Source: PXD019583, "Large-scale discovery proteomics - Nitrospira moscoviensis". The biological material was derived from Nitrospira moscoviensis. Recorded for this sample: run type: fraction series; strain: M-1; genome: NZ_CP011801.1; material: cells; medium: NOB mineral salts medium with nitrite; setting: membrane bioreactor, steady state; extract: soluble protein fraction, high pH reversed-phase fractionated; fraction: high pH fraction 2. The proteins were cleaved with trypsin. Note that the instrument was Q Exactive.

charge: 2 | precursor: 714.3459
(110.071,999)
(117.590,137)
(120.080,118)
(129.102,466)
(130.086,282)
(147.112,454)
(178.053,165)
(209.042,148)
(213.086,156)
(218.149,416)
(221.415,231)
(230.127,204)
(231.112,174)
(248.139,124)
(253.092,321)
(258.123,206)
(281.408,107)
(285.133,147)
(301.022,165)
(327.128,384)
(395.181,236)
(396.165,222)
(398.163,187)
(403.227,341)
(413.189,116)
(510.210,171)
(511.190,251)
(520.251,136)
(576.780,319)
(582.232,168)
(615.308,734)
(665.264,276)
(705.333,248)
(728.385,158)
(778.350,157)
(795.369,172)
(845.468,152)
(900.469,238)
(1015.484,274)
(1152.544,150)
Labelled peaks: 147.112 (y1 +K); 218.149 (y2 +A); 403.227 (y4 +NA); 615.308 (y6 +PD); 728.385 (y7 +L); 900.469 (y9 +AT); 1015.484 (y10 +D); 1152.544 (y11 +H); 576.780 (y11++); 413.189 (b3 +QFH); 129.102 (y1-H2O); 130.086 (y1-NH3); 258.123 (b2-H2O); 395.181 (b3-H2O); 396.165 (b3-NH3); 510.210 (b4-H2O); 511.190 (b4-NH3); 582.232 (b5-NH3); 795.369 (b7-H2O); 248.139 (a2); 705.333 (prec-H2O++); 213.086 (internal PD); 253.092 (internal HD); 285.133 (internal FH); 327.128 (internal PDN); 398.163 (internal PDNA); 110.071 (imm H); 120.080 (imm F)
Interpretation: QFHDATLPDNAAK - 99%
Theoretical neutral mass: 1426.6841 Da; Precursor mass error: -4.8 ppm; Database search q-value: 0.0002; Protein match: Phosphomethylpyrimidine synthase (thiC, A0A0K2G9W3); Organism: Nitrospira moscoviensis; Neutral mass: 1426.677 Da